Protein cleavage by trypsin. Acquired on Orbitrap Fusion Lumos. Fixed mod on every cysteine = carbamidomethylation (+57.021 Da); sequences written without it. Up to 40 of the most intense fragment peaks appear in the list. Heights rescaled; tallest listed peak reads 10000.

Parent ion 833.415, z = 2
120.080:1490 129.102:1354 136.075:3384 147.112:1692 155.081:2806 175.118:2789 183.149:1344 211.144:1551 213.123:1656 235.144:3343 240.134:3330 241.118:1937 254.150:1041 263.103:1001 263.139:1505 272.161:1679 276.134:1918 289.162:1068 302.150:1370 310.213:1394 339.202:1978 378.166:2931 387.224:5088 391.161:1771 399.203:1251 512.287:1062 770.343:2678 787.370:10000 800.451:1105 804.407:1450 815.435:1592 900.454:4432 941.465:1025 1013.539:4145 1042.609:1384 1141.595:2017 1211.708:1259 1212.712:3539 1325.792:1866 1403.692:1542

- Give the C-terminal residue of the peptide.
  N (asparagine).

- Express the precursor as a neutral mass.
  Result 1664.815 Da; calc: (m/z − 1.00728) × 2.

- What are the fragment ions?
  787.370 (y7), 900.454 (y8), 1013.539 (y9), 136.075 (imm(Y)), 235.144 (a2), 378.166 (b3), 770.343 (y7-NH3), 1141.595 (y10), 276.134 (internal FQ), 391.161 (internal DFQ), 211.144 (internal LP), 1403.692 (y12), 263.139 (b2), 120.080 (imm(F)), 183.149 (internal LP-CO), 289.162 (y2), 263.103 (internal DF)

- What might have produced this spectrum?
  1. YVDFQILPSQADRN	0.99